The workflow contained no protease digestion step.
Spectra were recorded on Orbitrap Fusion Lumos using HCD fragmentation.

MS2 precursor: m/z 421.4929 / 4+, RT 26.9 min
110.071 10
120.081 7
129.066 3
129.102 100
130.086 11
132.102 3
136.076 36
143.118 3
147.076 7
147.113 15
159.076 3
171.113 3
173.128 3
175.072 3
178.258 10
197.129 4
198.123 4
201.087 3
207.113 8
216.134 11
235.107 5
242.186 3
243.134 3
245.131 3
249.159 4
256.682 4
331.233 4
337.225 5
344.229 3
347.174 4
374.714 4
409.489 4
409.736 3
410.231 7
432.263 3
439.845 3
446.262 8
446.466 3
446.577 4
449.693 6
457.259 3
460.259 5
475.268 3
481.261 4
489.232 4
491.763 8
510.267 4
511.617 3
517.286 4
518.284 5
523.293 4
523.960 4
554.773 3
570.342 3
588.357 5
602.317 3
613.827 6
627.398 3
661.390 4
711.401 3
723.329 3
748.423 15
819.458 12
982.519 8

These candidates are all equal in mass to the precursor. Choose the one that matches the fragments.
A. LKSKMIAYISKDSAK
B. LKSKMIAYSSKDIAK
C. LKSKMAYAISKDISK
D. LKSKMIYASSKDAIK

Select D (LKSKMIYASSKDAIK).

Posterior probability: 99%
Annotated peaks: y1 (147.113), y3 (331.233), y4 (446.262), y6 (661.390), y7 (748.423), y7(2+) (374.714), y8 (819.458), y8(2+) (410.231), y9 (982.519), y9(2+) (491.763), y11(2+) (613.827), y13(3+) (481.261), y14(3+) (523.960), b2 (242.186), b5 (588.357), y1-H2O (129.102), y1-NH3 (130.086), b5-H2O (570.342), int. KSK (344.229), int. SKM (347.174), int. SKMI (460.259), int. KSKM (475.268), immonium Y (136.076)